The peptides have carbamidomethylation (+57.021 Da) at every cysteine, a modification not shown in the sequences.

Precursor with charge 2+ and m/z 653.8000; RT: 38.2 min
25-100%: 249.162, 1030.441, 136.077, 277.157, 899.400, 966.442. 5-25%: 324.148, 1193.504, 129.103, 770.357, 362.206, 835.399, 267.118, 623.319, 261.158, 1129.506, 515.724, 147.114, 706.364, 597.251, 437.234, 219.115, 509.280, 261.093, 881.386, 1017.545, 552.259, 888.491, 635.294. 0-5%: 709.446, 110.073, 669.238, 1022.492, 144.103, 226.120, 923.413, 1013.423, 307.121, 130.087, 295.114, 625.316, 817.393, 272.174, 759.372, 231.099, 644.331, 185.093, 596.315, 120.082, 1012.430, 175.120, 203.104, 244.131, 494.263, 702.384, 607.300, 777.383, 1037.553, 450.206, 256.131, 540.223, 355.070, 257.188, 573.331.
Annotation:
147.114,y1 +K
261.158,y2 +N
362.206,y3 +T
509.280,y4 +F
623.319,y5 +N
770.357,y6 +M[+15.9949]
899.400,y7 +E
450.206,y7²⁺
1030.441,y8 +M
515.724,y8²⁺
1193.504,y9 +Y
597.251,y9²⁺
277.157,b2 +IY
129.103,y1-H2O
130.087,y1-NH3
244.131,y2-NH3
835.399,y7-CH4SO
881.386,y7-H2O
966.442,y8-CH4SO
1012.430,y8-H2O
1013.423,y8-NH3
1129.506,y9-CH4SO
249.162,a2
261.093,int(ME)
267.118,int(YM-CO)
295.114,int(YM)
120.082,imm. F
136.077,imm. Y
First choice: IYMEM[+15.9949]NFTNK, 90%
PTMs: oxidation on M5; Precursor mass error: +9.3 ppm; Explained intensity: 78%; Cleavages seen: 9 of 9; Protein: AP-2 complex subunit beta (AP2B1, P63010); Location: 736-745; Measured neutral mass: 1305.585 Da; Stretches of unproven order: none

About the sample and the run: This one is from Homo sapiens. Fragmented using HCD.